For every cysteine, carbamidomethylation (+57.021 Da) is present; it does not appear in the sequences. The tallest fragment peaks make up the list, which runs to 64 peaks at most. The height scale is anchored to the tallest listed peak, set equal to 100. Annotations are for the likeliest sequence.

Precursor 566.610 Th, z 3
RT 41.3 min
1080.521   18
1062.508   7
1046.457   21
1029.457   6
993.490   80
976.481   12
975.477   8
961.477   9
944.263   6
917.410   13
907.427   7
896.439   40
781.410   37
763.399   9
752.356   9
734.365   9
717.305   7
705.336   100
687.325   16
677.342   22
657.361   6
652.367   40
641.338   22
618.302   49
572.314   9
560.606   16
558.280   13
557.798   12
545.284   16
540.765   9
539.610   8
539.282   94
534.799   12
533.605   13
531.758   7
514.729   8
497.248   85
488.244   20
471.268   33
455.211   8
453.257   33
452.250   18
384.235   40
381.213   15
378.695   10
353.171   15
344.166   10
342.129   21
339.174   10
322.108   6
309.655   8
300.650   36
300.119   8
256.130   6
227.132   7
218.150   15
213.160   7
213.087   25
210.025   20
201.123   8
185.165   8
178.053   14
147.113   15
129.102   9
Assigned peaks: {"147.113": "y1+", "218.150": "y2+", "381.213": "y3+", "452.250": "y4+", "539.282": "y5+", "652.367": "y6+", "781.410": "y7+", "896.439": "y8+", "993.490": "y9+", "497.248": "y9++", "1080.521": "y10+", "540.765": "y10++", "384.235": "b3+", "471.268": "b4+", "618.302": "b5+", "309.655": "b5++", "705.336": "b6+", "353.171": "b6++", "917.410": "b8+", "1046.457": "b9+", "129.102": "y1-H2O+", "201.123": "y2-NH3+", "763.399": "y7-H2O+", "975.477": "y9-H2O+", "488.244": "y9-H2O++", "1062.508": "y10-H2O+", "531.758": "y10-H2O++", "453.257": "b4-H2O+", "227.132": "b4-H2O++", "300.650": "b5-H2O++", "641.338": "b6-CH4SO+", "687.325": "b6-H2O+", "344.166": "b6-H2O++", "514.729": "b9-H2O++", "677.342": "a6+", "560.606": "prec-H2O+++", "213.087": "internal-PD", "300.119": "internal-SPD", "322.108": "internal-SM[Oxidation]S", "342.129": "internal-PDE", "455.211": "internal-PDEL"}
Peptide matches:
1. RVQSM[Oxidation]SPDELSAYAK, secure
Elemental formula: C71H116N20O26S
Calculated mass: 1696.8090 Da
Source protein: Pyridoxal 5'-phosphate synthase subunit PdxS (pdxS, Q3ZZB8)
Order not fixed by the main ion series: R1-Q3

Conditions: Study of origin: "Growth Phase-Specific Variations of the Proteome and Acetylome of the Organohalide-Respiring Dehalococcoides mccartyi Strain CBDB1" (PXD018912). organism=Dehalococcoides mccartyi CBDB1. The study examines how the proteome and the lysine acetylome of the organohalide-respiring bacterium Dehalococcoides mccartyi strain CBDB1 change across growth phases when it grows on 1,2,3-trichlorobenzene. Triplicate cultures were harvested in exponential and stationary phase. A second experiment also covered the inoculum and a control culture without electron acceptor, alongside transcript quantification of reductive dehalogenase genes. Sample details: strain: CBDB1; material: cells; medium: carbonate-buffered synthetic medium with acetate, hydrogen and 1,2,3-trichlorobenzene. Proteolysis was carried out with trypsin.